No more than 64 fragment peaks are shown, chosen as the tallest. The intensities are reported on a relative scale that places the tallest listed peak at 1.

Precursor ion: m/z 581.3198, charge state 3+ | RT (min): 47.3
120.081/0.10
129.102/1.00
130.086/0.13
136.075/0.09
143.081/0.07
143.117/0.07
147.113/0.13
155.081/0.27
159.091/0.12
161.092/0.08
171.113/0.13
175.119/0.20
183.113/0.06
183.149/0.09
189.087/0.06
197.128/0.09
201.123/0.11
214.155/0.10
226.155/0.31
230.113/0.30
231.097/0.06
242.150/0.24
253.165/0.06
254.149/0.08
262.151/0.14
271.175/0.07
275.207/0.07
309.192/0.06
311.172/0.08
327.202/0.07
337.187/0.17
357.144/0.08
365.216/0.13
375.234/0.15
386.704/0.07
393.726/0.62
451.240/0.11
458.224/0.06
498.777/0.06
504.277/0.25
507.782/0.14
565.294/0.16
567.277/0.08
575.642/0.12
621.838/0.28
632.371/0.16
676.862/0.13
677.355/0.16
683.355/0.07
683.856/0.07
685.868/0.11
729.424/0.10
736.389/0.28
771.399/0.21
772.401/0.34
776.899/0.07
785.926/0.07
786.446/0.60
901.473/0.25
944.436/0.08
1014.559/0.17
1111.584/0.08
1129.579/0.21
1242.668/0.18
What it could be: {"[Carbamyl]-KVTQLDLDGPKELSR": 0.99}
Elemental formula: C74H128N22O26 | Monoisotopic mass: 1740.9370 Da | Precursor mass error: +0.3 ppm | Matched intensity: 63% | Bond coverage: 14 of 14 | Protein match: 28 kDa heat- and acid-stable phosphoprotein (PDAP1, Q13442) | Position in protein: 95-109 | Neutral mass: 1740.938 Da | Order taken from the database: none
Assigned peaks:
120.081/0.10 none
129.102/1.00 none
130.086/0.13 none
136.075/0.09 none
143.081/0.07 none
143.117/0.07 none
147.113/0.13 none
155.081/0.27 int(GP)
159.091/0.12 none
161.092/0.08 none
171.113/0.13 none
175.119/0.20 y1
183.113/0.06 int(VT-H2O)
183.149/0.09 none
189.087/0.06 none
197.128/0.09 none
201.123/0.11 int(VT)
214.155/0.10 int(QL-CO)
226.155/0.31 int(PK)
230.113/0.30 int(TQ)
231.097/0.06 none
242.150/0.24 int(QL)
253.165/0.06 b2-H2O
254.149/0.08 b2-NH3
262.151/0.14 y2
271.175/0.07 b2
275.207/0.07 none
309.192/0.06 none
311.172/0.08 none
327.202/0.07 none
337.187/0.17 none
357.144/0.08 none
365.216/0.13 y6++
375.234/0.15 y3
386.704/0.07 none
393.726/0.62 y7++
451.240/0.11 y8++
458.224/0.06 int(TQLD)
498.777/0.06 y9-H2O++
504.277/0.25 y4
507.782/0.14 y9++
565.294/0.16 y10++
567.277/0.08 none
575.642/0.12 p-NH3+++
621.838/0.28 y11++
632.371/0.16 y5
676.862/0.13 y12-H2O++
677.355/0.16 y12-NH3++
683.355/0.07 none
683.856/0.07 none
685.868/0.11 y12++
729.424/0.10 y6
736.389/0.28 y13++
771.399/0.21 none
772.401/0.34 none
776.899/0.07 none
785.926/0.07 y14++
786.446/0.60 y7
901.473/0.25 y8
944.436/0.08 none
1014.559/0.17 y9
1111.584/0.08 none
1129.579/0.21 y10
1242.668/0.18 y11

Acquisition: Derived from Homo sapiens. Experimental condition: clinical group: histologically normal; time: fetal; material: ovary; extract: basic reversed-phase peptide fractionation; method: basic reversed-phase fractionation, LTQ Orbitrap Elite; fraction: 04. The proteins were cleaved with trypsin. The peptide ions were fragmented by HCD.